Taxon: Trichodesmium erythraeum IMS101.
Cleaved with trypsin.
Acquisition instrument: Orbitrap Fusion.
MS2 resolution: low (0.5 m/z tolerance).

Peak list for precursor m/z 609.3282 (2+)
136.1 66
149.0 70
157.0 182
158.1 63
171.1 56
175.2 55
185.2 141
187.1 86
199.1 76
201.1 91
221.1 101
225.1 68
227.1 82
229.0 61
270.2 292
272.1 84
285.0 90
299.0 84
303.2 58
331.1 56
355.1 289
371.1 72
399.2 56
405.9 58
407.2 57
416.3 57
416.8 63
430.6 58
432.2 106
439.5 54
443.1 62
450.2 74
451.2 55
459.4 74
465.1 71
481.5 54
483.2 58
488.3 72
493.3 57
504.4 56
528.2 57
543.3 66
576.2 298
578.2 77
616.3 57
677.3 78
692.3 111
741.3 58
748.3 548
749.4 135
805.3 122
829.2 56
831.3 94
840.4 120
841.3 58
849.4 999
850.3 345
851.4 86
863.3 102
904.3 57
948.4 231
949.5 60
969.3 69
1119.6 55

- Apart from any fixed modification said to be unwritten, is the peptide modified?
  No modification to report.

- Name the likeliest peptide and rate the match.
  VGLVTGDTSVNR
Probability correct: 99%

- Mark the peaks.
  175.2 is y1 +R; 576.2 is y5; 748.3 is y7 +GD; 849.4 is y8 +T; 948.4 is y9 +V; 157.0 is b2 +VG; 270.2 is b3 +L; 272.1 is y2-17; 371.1 is y3-17; 749.4 is y7 isotope; 850.3 is y8 isotope; 949.5 is y9 isotope